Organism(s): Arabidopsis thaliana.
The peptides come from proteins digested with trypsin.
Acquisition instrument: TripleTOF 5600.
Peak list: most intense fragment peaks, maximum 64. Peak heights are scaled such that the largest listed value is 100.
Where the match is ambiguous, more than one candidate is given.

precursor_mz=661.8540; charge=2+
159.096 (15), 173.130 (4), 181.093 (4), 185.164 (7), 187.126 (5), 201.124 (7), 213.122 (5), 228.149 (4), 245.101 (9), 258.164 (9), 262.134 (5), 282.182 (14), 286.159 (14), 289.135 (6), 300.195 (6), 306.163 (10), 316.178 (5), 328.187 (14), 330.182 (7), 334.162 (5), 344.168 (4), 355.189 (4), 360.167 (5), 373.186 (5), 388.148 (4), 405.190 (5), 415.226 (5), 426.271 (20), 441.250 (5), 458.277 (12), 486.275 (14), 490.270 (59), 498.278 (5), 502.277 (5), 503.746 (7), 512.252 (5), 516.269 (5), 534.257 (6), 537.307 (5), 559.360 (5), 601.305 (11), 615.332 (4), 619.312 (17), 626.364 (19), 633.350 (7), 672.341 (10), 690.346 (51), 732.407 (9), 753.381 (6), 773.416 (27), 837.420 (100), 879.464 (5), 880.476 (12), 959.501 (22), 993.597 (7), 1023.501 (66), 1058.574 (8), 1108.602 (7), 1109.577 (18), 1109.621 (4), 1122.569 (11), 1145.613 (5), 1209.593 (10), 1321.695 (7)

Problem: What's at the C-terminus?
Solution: Lysine, K.

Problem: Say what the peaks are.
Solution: 490.270: y4 | 619.312: y5 | 690.346: y6 | 837.420: y7 | 1023.501: y8 | 512.252: y8^2+ | 1122.569: y9 | 1209.593: y10 | 201.124: b2 | 300.195: b3 | 486.275: b4 | 633.350: b5 | 426.271: y4-CH4SO | 601.305: y5-H2O | 672.341: y6-H2O | 773.416: y7-CH4SO | 959.501: y8-CH4SO | 503.746: y8-NH3^2+ | 1058.574: y9-CH4SO | 282.182: b3-H2O | 615.332: b5-H2O | 173.130: a2 | 458.277: a4 | 373.186: SVW internal

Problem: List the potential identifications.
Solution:
#1 LSVWFAEPM[Oxidation]VK - 0.99

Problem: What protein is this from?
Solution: Gamma-tubulin complex component 3 (GCP3, Q9FG37), residues 310 to 320 (other genes whose proteins hold it: 2).

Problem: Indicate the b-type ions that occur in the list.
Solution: b2, b3, b4 and b5.

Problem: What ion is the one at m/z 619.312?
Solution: m/z 619.312 is identified as y5, representing the last 5 residues (EPMVK), charge 1+.